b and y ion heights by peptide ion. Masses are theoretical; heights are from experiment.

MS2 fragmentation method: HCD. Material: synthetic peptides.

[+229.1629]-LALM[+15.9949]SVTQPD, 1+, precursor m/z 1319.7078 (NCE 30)
231.098|9.2 "y2";343.254|32.2 "b1";414.291|52.9 "b2";527.375|74.7 "b3";674.411|31.0 "b4";761.443|46.0 "b5";
860.511|58.6 "b6";961.559|57.5 "b7";1089.618|100.0 "b8"

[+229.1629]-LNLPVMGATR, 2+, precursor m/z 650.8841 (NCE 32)
175.119|50.0 "y1";276.167|4.0 "y2";343.254|57.0 "b1";347.204|2.0 "y3";404.225|7.0 "y4";457.297|55.0 "b2";
535.266|6.0 "y5";570.381|73.0 "b3";634.334|5.0 "y6";667.434|5.0 "b4";731.387|100.0 "y7";766.502|45.0 "b5";
844.471|21.0 "y8";954.564|15.0 "b7";958.514|70.0 "y9";1025.602|21.0 "b8";1126.649|17.0 "b9"

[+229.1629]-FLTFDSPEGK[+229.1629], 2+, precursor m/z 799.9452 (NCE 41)
376.276|29.0 "y1";377.239|100.0 "b1";433.297|57.0 "y2";490.323|50.0 "b2";562.340|10.0 "y3";591.370|34.0 "b3";
659.393|70.0 "y4";738.439|12.0 "b4";746.425|84.0 "y5";853.466|93.0 "b5";861.452|18.0 "y6";940.498|20.0 "b6";
1008.520|19.0 "y7";1109.568|21.0 "y8";1166.593|5.0 "b8";1222.652|5.0 "y9"

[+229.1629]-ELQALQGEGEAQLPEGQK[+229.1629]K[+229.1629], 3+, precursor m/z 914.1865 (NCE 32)
359.213|15.0 "b1";367.270|2.0 "y2++";376.276|12.0 "y1";431.300|2.0 "y3++";459.810|22.0 "y4++";472.297|12.0 "b2";
572.858|83.0 "y6++";600.355|24.0 "b3";629.400|25.0 "y7++";671.393|33.0 "b4";693.429|9.0 "y8++";728.948|18.0 "y9++";
733.534|5.0 "y2";784.477|44.0 "b5";793.469|4.0 "y10++";821.980|14.0 "y11++";861.592|2.0 "y3";886.501|5.0 "y12++";
912.535|41.0 "b6";918.614|12.0 "y4";969.557|10.0 "b7";979.041|12.0 "y14++";1035.583|8.0 "y15++";1047.656|6.0 "y5";
1071.102|8.0 "y16++";1098.599|19.0 "b8";1135.131|6.0 "y17++";1144.709|100.0 "y6";1155.621|5.0 "b9";1183.142|4.0 "b18++";
1191.673|6.0 "y18++";1257.793|12.0 "y7";1284.663|16.0 "b10";1355.700|12.0 "b11";1385.852|4.0 "y8";1456.889|3.0 "y9";
1483.759|12.0 "b12";1596.843|9.0 "b13";1642.953|1.0 "y11";1822.938|2.0 "b15";1829.017|1.0 "y13"

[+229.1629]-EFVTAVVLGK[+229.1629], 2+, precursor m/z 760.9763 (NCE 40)
359.213|100.0 "b1";376.276|33.0 "y1";433.297|82.0 "y2";506.281|100.0 "b2";546.381|70.0 "y3";605.350|67.0 "b3";
645.450|58.0 "y4";706.397|60.0 "b4";744.518|29.0 "y5";777.434|92.0 "b5";815.555|26.0 "y6";876.503|79.0 "b6";
916.603|48.0 "y7";975.571|43.0 "b7";1015.671|13.0 "y8";1088.655|13.0 "b8";1145.677|4.0 "b9";1162.740|14.0 "y9"

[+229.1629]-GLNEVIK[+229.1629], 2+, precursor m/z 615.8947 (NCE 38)
287.192|51.0 "b1";376.276|100.0 "y1";400.276|31.0 "b2";489.360|59.0 "y2";514.319|32.0 "b3";588.428|44.0 "y3";
643.361|100.0 "b4";717.471|15.0 "y4";742.430|79.0 "b5";831.514|24.0 "y5";855.514|39.0 "b6";944.598|10.0 "y6"

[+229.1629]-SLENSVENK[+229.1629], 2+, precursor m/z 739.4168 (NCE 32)
317.202|81.0 "b1";376.276|56.0 "y1";430.286|55.0 "b2";490.319|100.0 "y2";559.329|95.0 "b3";619.361|76.0 "y3";
673.372|58.0 "b4";718.430|38.0 "y4";760.404|50.0 "b5";805.462|51.0 "y5";859.472|53.0 "b6";919.505|91.0 "y6";
988.515|76.0 "b7";1048.547|60.0 "y7";1102.558|38.0 "b8";1161.631|49.0 "y8"